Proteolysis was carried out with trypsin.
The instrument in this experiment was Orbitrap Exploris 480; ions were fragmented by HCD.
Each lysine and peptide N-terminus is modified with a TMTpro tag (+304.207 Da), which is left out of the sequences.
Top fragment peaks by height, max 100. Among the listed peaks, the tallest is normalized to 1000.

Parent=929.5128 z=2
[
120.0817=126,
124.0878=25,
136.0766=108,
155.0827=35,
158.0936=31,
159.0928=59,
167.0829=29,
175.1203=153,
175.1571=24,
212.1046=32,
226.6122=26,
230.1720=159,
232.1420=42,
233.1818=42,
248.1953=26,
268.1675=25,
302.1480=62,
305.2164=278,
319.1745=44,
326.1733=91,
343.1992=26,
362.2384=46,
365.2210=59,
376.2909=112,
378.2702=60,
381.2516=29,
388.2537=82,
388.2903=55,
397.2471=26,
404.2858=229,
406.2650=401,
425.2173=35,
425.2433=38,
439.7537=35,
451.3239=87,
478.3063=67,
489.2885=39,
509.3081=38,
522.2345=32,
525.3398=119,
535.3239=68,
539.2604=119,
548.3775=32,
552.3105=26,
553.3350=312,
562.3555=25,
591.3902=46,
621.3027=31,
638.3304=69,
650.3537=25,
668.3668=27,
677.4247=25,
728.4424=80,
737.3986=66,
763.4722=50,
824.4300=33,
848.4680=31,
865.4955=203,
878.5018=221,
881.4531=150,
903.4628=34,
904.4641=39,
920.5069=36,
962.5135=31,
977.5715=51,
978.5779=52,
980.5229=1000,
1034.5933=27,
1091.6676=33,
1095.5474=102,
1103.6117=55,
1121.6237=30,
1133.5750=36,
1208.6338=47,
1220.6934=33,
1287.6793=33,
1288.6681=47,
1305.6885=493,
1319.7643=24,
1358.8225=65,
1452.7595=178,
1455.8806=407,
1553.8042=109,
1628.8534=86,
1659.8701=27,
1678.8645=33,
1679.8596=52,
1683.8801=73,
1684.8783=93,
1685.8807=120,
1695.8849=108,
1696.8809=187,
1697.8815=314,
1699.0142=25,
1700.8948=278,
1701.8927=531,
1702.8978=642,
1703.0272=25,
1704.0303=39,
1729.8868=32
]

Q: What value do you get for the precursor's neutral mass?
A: 1857.011 Da, i.e. (m/z − 1.00728) × 2.

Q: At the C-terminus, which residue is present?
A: It is arginine (R).

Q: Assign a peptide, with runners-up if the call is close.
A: TFPLDVGSVVGYSGR
Confidence: 0.99

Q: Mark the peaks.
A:
175.1203 → y1
232.1420 → y2
319.1745 → y3
539.2604 → y5
638.3304 → y6
737.3986 → y7
824.4300 → y8
881.4531 → y9
980.5229 → y10
1095.5474 → y11
1208.6338 → y12
1305.6885 → y13
1452.7595 → y14
406.2650 → b1
553.3350 → b2
763.4722 → b4
878.5018 → b5
977.5715 → b6
1034.5933 → b7
1121.6237 → b8
1220.6934 → b9
1319.7643 → b10
158.0936 → y1-NH3
302.1480 → y3-NH3
522.2345 → y5-NH3
621.3027 → y6-NH3
962.5135 → y10-H2O
1287.6793 → y13-H2O
1288.6681 → y13-NH3
535.3239 → b2-H2O
1103.6117 → b8-H2O
378.2702 → a1
525.3398 → a2
920.5069 → precursor-H2O^2+
326.1733 → internal-PLD
343.1992 → internal-VGSV
425.2433 → internal-PLDV
120.0817 → imm(F)
136.0766 → imm(Y)
305.2164 → whole tag
978.5779 → b6 isotope

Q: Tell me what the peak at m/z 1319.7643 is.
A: Peak m/z 1319.7643 -> b10: the first 10 residues (TFPLDVGSVV), charge 1+.

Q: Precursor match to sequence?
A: We calculate m/z 929.5051, so the error is +8.3 ppm.

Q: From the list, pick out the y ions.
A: y1, y2, y3, y5, y6, y7, y8, y9, y10, y11, y12, y13 and y14.